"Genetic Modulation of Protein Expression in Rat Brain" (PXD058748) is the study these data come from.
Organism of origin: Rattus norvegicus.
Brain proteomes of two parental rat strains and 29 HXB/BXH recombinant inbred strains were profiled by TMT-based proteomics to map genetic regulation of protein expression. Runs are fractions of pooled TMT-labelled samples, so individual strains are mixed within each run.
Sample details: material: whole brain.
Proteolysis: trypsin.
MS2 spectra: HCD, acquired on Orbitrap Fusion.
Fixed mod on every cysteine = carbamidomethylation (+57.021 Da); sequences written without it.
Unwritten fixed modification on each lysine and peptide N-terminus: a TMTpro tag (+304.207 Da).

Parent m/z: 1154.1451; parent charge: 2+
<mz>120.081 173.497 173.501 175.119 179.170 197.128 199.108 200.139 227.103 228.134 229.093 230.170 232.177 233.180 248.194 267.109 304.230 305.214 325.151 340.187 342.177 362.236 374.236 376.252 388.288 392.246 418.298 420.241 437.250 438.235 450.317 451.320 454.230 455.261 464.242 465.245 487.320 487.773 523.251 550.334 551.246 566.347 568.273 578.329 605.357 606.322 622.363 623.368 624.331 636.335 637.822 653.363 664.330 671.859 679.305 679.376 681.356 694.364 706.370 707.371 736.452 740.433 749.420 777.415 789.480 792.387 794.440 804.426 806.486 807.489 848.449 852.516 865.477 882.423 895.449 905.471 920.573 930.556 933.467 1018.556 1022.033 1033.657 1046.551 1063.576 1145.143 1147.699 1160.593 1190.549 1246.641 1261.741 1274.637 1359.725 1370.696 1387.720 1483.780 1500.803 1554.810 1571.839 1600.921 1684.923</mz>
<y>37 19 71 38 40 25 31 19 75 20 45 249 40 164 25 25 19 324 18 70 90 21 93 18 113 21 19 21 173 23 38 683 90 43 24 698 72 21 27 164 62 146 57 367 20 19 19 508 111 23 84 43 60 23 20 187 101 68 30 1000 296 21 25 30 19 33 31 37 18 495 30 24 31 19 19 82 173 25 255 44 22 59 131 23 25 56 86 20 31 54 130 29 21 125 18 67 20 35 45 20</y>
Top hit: CIEPELNNLIALGDK
Confidence: near certain
Modifications: only the fixed ones | Molecular formula: C89[13C]14H173N21[15N]4O31S | Calculated monoisotopic mass: 2306.2801 Da | Error: -1.9 ppm | Intensity explained: 77% | Bond coverage: 14 of 14 | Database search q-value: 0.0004
Assignments: 451.32 (y1), 566.35 (y2), 623.37 (y3), 736.45 (y4), 807.49 (y5), 920.57 (y6), 1033.66 (y7), 1147.70 (y8), 1261.74 (y9), 1600.92 (y12), 465.25 (b1), 578.33 (b2), 707.37 (b3), 804.43 (b4), 933.47 (b5), 1046.55 (b6), 1160.59 (b7), 1274.64 (b8), 1387.72 (b9), 1500.80 (b10), 1571.84 (b11), 1684.92 (b12), 605.36 (y3-18), 789.48 (y5-18), 622.36 (y9-18^2+), 1370.70 (b9-17), 1483.78 (b10-17), 1554.81 (b11-17), 437.25 (a1), 550.33 (a2), 679.38 (a3), 905.47 (a5), 1018.56 (a6), 1246.64 (a8), 1359.73 (a9), 1145.14 (precursor-18^2+), 199.11 (EP-28 internal), 200.14 (LN-28 internal), 227.10 (EP internal), 228.13 (LN internal), 229.09 (NN internal), 340.19 (IEP internal), 342.18 (LNN internal), 454.23 (PELN internal), 455.26 (LNNL internal), 568.27 (PELNN internal), 681.36 (PELNNL internal), 305.21 (tag ion)